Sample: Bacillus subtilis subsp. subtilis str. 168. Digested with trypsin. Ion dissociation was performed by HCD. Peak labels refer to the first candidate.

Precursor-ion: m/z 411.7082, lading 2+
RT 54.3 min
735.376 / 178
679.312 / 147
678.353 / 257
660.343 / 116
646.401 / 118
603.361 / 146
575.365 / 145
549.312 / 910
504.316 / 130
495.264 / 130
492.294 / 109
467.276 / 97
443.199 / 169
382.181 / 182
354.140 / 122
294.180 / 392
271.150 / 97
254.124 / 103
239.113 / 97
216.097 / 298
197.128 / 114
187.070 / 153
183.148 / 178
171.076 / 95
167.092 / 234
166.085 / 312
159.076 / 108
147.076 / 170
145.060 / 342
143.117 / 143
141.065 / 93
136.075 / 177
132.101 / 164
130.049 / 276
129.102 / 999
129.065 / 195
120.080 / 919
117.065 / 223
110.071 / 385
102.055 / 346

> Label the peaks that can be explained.
- imm F, 120.080
- y5+, 549.312
- imm E, 102.055
- b2+, 145.060
- y1+, 166.085
- y6+, 678.353
- a2+, 117.065
- y7+, 735.376
- y6-H2O+, 660.343
- y4+, 492.294
- internal GGR, 271.150

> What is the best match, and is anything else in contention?
- SGEGGRLF [0.99]

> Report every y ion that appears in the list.
y1, y4, y5, y6 and y7.